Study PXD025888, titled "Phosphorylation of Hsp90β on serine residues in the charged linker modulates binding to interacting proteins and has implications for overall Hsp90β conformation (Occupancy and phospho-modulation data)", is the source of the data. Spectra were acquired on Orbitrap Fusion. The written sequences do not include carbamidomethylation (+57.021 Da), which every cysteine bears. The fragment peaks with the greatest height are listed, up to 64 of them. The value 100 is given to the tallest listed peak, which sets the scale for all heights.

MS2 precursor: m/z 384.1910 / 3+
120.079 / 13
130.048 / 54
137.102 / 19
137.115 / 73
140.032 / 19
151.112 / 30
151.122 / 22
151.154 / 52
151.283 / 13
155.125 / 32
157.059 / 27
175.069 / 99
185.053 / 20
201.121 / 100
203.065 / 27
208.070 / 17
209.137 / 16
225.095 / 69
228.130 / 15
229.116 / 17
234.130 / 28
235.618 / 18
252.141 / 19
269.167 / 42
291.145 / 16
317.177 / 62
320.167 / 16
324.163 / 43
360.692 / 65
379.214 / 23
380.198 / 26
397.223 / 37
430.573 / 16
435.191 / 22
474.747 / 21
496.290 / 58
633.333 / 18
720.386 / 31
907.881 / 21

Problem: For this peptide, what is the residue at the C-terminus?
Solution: Lysine [K].

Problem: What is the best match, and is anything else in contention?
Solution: DSDLSHVQNK(+8) (99%)

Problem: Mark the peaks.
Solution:
137.115	y1-H2O
155.125	y1
175.069	a2
185.053	b2-H2O
201.121	LS internal
203.065	b2
225.095	SH internal
228.130	VQ internal
229.116	DL internal
252.141	y2-NH3
269.167	y2
317.177	y5 2+
324.163	SHV internal
360.692	y6 2+
379.214	y3-H2O
380.198	y3-NH3
397.223	y3
474.747	y8 2+
496.290	y4
720.386	y6

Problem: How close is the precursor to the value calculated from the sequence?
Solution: +0.5 ppm, based on a calculated m/z of 384.1908.

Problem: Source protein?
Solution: Heterogeneous nuclear ribonucleoprotein Q (SYNCRIP, O60506), residues 82 to 91.

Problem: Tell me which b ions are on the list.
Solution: b2.

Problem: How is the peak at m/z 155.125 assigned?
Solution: The peak at m/z 155.125 is the ion y1, which here means the last residue (K), charge 1+.